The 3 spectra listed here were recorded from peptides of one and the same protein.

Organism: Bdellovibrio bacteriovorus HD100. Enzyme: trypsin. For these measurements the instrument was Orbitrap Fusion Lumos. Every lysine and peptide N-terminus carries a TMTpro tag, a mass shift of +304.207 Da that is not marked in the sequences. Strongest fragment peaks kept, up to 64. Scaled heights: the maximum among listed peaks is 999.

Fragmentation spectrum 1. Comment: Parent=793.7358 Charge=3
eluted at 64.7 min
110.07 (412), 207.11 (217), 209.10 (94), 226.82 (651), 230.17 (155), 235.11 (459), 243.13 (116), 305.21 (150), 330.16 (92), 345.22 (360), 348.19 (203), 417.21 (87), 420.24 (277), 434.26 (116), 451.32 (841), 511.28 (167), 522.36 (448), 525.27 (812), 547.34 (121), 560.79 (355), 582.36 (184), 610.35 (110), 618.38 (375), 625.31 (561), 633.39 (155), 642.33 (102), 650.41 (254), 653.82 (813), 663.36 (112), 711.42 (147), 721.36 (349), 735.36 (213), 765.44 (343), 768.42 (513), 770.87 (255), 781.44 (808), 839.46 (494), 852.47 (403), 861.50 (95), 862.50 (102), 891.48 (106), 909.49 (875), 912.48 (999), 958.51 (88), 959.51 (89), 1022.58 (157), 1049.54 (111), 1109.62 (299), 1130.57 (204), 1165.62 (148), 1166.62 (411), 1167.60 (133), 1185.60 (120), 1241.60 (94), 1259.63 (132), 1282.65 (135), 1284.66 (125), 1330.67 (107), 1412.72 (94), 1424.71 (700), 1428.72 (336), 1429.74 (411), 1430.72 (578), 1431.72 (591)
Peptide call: ELAYMHAEGYAAGEMK
Confidence: firm
Assignments:
- b5, 912.48
- y1, 451.32
- b9++, 653.82
- b6++, 525.27
- b4, 781.44
- b8++, 625.31
- y4, 768.42
- y5, 839.46
- internal-AY, 235.11
- immonium H, 110.07
- b3, 618.38
- b7++, 560.79
- b11++, 770.87
- internal-AY-CO, 207.11
- b10++, 735.36
- y8, 1130.57
- internal-LAY, 348.19
- y2, 582.36
- cleaved tag, 305.21
- y9, 1259.63
- b2, 547.34
- b1, 434.26
- b6, 1049.54
- y10, 1330.67
- internal-HA, 209.10

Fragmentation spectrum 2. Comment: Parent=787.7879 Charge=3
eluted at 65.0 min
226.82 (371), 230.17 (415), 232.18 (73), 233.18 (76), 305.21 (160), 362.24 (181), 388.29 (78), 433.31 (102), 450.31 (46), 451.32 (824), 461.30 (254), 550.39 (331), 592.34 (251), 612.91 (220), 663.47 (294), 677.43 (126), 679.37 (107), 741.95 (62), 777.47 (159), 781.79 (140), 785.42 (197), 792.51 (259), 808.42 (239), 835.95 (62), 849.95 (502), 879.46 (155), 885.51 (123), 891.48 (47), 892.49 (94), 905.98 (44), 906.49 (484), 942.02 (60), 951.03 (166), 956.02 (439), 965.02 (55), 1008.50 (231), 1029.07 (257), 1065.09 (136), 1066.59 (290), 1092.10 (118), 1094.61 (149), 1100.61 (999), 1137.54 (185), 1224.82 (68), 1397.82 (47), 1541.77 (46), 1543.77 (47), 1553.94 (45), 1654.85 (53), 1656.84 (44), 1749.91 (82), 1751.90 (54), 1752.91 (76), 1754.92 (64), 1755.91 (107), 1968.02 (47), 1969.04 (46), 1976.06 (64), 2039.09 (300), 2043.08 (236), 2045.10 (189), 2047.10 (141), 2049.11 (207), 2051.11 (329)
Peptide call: GVMSEAEEKELVK
Confidence: firm
Assignments:
- y1, 451.32
- b10++, 849.95
- b11++, 906.49
- b12++, 956.02
- y2, 550.39
- y3, 663.47
- y4, 792.51
- b2, 461.30
- b3, 592.34
- b5, 808.42
- b7, 1008.50
- y5++, 612.91
- b9++, 785.42
- b8, 1137.54
- b1, 362.24
- y11++, 951.03
- cleaved tag, 305.21
- y8++, 777.47
- b6, 879.46
- precursor-H2O+++, 781.79
- y6++, 677.43
- y10++, 885.51
- b4, 679.37
- a2, 433.31
- y5, 1224.82
- y7++, 741.95
- y11-H2O++, 942.02
- y8, 1553.94

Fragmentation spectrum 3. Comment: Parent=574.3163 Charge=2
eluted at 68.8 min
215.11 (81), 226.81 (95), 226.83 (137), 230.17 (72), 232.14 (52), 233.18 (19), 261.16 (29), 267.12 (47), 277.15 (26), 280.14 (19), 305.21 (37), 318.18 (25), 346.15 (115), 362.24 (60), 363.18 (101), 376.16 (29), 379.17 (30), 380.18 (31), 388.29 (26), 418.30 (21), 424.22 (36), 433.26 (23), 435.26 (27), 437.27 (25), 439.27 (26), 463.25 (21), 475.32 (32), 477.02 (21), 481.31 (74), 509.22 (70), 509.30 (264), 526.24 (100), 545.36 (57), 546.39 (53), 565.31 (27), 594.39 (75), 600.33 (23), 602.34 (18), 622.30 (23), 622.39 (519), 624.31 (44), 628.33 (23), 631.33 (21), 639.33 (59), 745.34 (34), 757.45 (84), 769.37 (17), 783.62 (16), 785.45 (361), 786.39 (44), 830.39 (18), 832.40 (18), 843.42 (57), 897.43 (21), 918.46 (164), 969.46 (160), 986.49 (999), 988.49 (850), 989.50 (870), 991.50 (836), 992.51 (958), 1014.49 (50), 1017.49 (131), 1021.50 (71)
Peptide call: GFLYMGR
Confidence: firm
Assignments:
- b3, 622.39
- b4, 785.45
- b2, 509.30
- y3-NH3, 346.15
- y3, 363.18
- y4, 526.24
- a4, 757.45
- y2-NH3, 215.11
- a3, 594.39
- a2, 481.31
- y4-NH3, 509.22
- b1, 362.24
- y5, 639.33
- y2, 232.14
- y6, 786.39
- cleaved tag, 305.21
- internal-FLY, 424.22
- precursor-H2O++, 565.31
- y5-NH3, 622.30
- y6-NH3, 769.37

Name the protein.
Glutamine--fructose-6-phosphate aminotransferase [isomerizing] (glmS, Q6MHW0).

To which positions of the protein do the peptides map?
GVMSEAEEKELVK (443-455), GFLYMGR (486-492), ELAYMHAEGYAAGEMK (508-523).

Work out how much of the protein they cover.
The peptides include 36 of the 628 residues of the protein (6%).